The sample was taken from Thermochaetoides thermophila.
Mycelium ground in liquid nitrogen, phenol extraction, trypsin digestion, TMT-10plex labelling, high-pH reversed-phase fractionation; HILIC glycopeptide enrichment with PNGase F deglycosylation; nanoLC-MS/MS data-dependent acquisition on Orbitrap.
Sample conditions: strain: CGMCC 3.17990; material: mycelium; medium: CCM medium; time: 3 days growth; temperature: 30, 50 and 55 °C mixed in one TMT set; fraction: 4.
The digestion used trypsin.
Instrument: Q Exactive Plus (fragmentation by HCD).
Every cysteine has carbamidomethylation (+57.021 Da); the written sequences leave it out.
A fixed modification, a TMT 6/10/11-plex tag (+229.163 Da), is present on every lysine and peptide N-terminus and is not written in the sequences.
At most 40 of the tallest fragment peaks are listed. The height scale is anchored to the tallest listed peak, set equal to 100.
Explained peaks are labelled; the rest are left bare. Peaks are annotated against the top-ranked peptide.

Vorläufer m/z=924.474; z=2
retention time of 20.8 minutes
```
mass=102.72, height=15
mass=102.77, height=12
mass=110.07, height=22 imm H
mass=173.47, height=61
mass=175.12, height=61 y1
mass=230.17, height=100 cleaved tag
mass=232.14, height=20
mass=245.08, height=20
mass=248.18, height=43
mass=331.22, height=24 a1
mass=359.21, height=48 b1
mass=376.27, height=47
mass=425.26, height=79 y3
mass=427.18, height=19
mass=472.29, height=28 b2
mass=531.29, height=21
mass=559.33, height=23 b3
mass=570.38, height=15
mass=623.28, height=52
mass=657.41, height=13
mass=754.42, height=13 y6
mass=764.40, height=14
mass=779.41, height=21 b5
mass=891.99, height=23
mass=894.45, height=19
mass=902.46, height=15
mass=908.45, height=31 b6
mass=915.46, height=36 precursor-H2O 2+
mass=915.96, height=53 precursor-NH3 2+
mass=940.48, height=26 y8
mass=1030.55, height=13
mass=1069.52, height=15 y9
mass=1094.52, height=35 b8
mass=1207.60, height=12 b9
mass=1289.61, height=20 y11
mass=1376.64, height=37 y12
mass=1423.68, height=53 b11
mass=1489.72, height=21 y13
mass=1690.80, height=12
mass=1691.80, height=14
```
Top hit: ELSGYEGEITDLHR 0.90
Modifications: only the fixed ones | Chemical formula: C77[13C]4H127N20[15N]O28 | Matched intensity: 63% | Bond coverage: 9 of 13 | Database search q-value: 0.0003 | Source protein: Isoleucine--tRNA ligase, cytoplasmic (CTHT_0007350, G0RYN8) | Organism: Chaetomium thermophilum